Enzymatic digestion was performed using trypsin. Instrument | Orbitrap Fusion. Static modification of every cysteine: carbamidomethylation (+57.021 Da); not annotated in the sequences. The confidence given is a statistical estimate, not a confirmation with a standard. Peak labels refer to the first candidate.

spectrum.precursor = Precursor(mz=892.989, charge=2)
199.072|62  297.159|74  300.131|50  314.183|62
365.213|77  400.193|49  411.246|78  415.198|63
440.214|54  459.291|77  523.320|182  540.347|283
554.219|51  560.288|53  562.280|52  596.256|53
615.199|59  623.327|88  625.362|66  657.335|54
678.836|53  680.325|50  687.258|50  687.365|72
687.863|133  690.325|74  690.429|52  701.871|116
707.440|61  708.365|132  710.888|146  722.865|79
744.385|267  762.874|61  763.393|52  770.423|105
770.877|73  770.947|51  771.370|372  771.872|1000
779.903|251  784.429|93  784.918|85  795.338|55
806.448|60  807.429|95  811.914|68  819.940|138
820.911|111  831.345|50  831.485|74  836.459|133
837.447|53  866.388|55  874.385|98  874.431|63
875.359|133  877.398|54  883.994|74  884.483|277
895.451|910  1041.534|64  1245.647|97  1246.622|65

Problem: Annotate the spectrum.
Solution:
m/z 540.347: b5
m/z 884.483: precursor-NH3^2+
m/z 744.385: y13^2+
m/z 779.903: y14^2+
m/z 523.320: b5-NH3
m/z 710.888: b13^2+
m/z 819.940: b15^2+
m/z 836.459: y15^2+
m/z 708.365: y6
m/z 701.871: b13-H2O^2+
m/z 1245.647: y11
m/z 807.429: y7
m/z 784.429: b14^2+
m/z 623.327: y11^2+
m/z 365.213: y3
m/z 831.485: b8
m/z 883.994: precursor-H2O^2+
m/z 687.365: y12^2+
m/z 314.183: internal-ANK

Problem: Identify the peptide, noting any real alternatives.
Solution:
* IIANKPGHFVNTQFAK (99%)

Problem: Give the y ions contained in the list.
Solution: y3, y6, y7, y11, y12, y13, y14 and y15.

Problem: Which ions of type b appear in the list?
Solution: b5, b8, b13, b14 and b15.

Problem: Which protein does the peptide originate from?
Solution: Multifunctional fusion protein (lpxC, A0AA94F0B2, Flavobacterium columnare), residues 280 to 295; the same sequence is also encoded elsewhere (other genes: 2).